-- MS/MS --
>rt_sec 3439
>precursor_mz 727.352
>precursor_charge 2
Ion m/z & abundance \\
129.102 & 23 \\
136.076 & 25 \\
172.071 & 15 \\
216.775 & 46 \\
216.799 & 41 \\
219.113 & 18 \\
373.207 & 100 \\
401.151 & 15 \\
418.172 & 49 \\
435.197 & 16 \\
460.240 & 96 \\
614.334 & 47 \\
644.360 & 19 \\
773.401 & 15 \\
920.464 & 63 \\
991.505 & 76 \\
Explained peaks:
373.207 → y3+ +PEK
460.240 → y4+ +S
644.360 → y6+ +AI
773.401 → y7+ +E
920.464 → y8+ +F
991.505 → y9+ +A
129.102 → y1-H2O+
172.071 → int. NG
219.113 → int. AF
136.076 → Imm-Y
Leading candidate: GANGYAFEAISPEK
Confidence: good
Alternatives: none found
Modifications: none | Molecular formula: C65H96N16O22 | Cleavages seen: 6 of 13 | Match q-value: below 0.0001 | Organism: Streptococcus mutans | Measured neutral mass: 1452.689 Da | Order taken from the database: G1-Y5, A9-I10, P12-K14

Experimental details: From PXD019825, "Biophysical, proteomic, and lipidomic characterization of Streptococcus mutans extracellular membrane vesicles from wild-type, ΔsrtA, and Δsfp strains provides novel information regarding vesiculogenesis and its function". The sample material stems from Streptococcus mutans serotype C. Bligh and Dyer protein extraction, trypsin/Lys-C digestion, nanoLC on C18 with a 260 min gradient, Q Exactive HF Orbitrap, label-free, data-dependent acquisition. Experimental condition: material: cytoplasmic membrane; medium: Terleckyj defined medium; genotype: sfp deletion. The peptides come from proteins digested with trypsin. Instrument used: Q Exactive HF.